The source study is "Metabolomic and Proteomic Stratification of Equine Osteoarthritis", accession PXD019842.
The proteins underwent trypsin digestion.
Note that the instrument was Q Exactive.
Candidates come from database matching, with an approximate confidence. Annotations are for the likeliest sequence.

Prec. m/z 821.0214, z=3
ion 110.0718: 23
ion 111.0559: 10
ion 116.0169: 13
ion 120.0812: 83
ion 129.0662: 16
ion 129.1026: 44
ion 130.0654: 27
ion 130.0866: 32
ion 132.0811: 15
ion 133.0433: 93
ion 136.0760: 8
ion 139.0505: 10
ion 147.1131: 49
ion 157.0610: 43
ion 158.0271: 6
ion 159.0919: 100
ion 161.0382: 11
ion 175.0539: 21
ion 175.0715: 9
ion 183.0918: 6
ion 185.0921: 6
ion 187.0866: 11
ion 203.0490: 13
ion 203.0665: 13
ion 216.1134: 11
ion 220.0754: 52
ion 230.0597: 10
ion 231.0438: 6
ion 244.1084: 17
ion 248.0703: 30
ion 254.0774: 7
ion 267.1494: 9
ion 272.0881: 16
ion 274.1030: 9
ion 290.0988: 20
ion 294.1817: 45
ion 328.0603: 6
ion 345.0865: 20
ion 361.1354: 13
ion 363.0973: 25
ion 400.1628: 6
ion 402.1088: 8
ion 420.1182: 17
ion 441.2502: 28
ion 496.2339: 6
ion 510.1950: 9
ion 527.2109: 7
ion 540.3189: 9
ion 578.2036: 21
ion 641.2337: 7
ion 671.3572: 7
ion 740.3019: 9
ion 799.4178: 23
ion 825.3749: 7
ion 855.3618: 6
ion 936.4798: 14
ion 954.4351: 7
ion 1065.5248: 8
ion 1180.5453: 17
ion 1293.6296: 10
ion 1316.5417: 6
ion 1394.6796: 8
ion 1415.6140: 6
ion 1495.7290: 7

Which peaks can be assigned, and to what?
147.1131 -> y1 +K, 294.1817 -> y2 +F, 441.2502 -> y3 +F, 540.3189 -> y4 +V, 671.3572 -> y5 +M, 799.4178 -> y7 +GA, 936.4798 -> y8 +H, 1065.5248 -> y9 +E, 1180.5453 -> y10 +D, 1293.6296 -> y11 +L, 1394.6796 -> y12 +T, 1495.7290 -> y13 +T, 248.0703 -> b2 +C(+57.02)S, 363.0973 -> b3 +D, 420.1182 -> b4 +G, 129.1026 -> y1-H2O, 130.0866 -> y1-NH3, 230.0597 -> b2-H2O, 345.0865 -> b3-H2O, 402.1088 -> b4-H2O, 133.0433 -> a1, 220.0754 -> a2, 129.0662 -> int. GA, 157.0610 -> int. SS-H2O, 175.0715 -> int. SS, 203.0665 -> int. SD, 216.1134 -> int. GW-CO, 244.1084 -> int. GW, 272.0881 -> int. SSD-H2O, 274.1030 -> int. SDA, 290.0988 -> int. SSD, 361.1354 -> int. SSDA, 110.0718 -> H immonium, 120.0812 -> F immonium, 159.0919 -> W immonium

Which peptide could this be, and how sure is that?
- C(+57.02)SDGWSSDATTLDEHGAMVFFK, near certain

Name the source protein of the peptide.
Hemopexin (HPX, F6X1I8), residues 52 to 73.